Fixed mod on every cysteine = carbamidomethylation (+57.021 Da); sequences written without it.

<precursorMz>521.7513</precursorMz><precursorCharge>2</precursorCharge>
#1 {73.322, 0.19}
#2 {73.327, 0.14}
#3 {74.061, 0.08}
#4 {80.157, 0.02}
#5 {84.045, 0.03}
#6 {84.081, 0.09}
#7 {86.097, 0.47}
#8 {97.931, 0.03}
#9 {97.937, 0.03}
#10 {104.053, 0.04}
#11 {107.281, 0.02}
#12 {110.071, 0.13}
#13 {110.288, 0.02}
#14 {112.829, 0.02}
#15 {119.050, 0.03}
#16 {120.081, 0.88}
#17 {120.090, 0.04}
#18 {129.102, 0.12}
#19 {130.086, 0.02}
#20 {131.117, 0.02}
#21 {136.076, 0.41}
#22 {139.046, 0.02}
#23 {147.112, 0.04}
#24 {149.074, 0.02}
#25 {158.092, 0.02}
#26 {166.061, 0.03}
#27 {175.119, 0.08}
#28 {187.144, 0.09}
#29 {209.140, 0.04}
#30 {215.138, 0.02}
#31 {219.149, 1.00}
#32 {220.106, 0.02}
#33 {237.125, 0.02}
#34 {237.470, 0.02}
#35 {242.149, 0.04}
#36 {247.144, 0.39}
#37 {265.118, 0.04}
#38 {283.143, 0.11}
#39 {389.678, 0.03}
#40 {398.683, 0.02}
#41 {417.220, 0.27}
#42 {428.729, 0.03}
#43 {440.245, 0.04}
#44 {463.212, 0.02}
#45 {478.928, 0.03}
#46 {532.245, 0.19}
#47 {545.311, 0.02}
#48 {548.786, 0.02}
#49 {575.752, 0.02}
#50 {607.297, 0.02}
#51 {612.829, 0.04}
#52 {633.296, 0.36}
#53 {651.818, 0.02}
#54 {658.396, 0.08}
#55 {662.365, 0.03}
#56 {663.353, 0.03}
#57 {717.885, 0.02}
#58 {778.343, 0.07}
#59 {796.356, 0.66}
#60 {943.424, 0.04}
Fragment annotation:
imm T 74.061
imm F 120.081
imm Y 136.076
y1-NH3 158.092
y1 175.119
a2 219.149
b2 247.144
int. YT 265.118
y7-H2O++ 389.678
y7++ 398.683
y4 417.220
y8-H2O++ 463.212
y5 532.245
y6 633.296
y7-H2O 778.343
y7 796.356
y8 943.424
Best hit: VFYTDANGR 99%
Elemental formula: C46H67N13O15
Matched intensity: 66%
Bonds covered: 6 of 8
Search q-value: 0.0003
Species: Nematostella vectensis
Precursor neutral mass: 1041.488 Da

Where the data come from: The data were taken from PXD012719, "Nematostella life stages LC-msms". Source organism: Nematostella vectensis. Cleavage enzyme: trypsin. Mass spectrometer: Q Exactive. Fragmentation method: HCD.